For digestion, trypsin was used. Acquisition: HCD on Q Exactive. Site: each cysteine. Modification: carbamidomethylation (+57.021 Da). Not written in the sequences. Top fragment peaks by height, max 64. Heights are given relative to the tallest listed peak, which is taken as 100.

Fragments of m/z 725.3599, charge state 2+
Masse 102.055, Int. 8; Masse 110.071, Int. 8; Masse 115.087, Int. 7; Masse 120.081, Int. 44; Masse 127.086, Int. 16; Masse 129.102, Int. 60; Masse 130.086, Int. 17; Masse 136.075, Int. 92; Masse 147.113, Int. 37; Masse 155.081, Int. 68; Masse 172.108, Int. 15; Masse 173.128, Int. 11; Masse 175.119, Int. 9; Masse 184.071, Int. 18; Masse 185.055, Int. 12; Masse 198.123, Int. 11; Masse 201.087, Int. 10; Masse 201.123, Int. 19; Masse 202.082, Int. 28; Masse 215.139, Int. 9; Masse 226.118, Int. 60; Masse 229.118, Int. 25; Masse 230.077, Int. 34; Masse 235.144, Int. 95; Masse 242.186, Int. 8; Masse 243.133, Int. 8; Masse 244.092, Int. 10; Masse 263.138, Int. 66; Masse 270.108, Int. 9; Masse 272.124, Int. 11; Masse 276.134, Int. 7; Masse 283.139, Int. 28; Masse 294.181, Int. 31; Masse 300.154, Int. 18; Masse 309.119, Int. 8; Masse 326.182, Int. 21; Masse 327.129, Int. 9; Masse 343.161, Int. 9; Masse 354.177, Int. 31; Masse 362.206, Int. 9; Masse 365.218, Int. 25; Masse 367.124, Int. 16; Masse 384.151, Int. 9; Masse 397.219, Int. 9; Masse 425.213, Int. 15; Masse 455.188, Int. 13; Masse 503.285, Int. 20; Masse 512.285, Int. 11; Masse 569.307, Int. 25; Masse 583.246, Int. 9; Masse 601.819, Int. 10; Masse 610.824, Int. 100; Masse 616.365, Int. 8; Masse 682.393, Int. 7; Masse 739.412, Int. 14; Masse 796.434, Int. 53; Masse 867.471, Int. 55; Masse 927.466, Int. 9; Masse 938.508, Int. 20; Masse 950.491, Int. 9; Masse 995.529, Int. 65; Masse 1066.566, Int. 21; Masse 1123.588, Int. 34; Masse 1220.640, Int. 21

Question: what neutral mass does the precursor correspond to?
Taking the proton mass 1.00728 off the m/z and then multiplying by 2 gives 1448.705 Da.

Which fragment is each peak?
147.113 is y1 +K | 294.181 is y2 +F | 365.218 is y3 +A | 512.285 is y4 +F | 569.307 is y5 +G | 682.393 is y6 +L | 739.412 is y7 +G | 796.434 is y8 +G | 867.471 is y9 +A | 938.508 is y10 +A | 995.529 is y11 +G | 1066.566 is y12 +A | 1123.588 is y13 +G | 1220.640 is y14 +P | 610.824 is y14^2 | 230.077 is b2 +ND | 327.129 is b3 +P | 384.151 is b4 +G | 455.188 is b5 +A | 583.246 is b7 +GA | 129.102 is y1-H2O | 130.086 is y1-NH3 | 309.119 is b3-H2O | 367.124 is b4-NH3 | 202.082 is a2 | 127.086 is int PG-CO | 155.081 is int PG | 226.118 is int PGA | 270.108 is int DPG | 276.134 is int GFA | 283.139 is int PGAG | 354.177 is int PGAGA | 425.213 is int PGAGAA | 120.081 is immonium F

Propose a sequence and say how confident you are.
1. NDPGAGAAGGLGFAFK | 99%

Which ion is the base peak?
That peak, m/z 610.824, is y14^2: the last 14 residues (PGAGAAGGLGFAFK), charge 2+.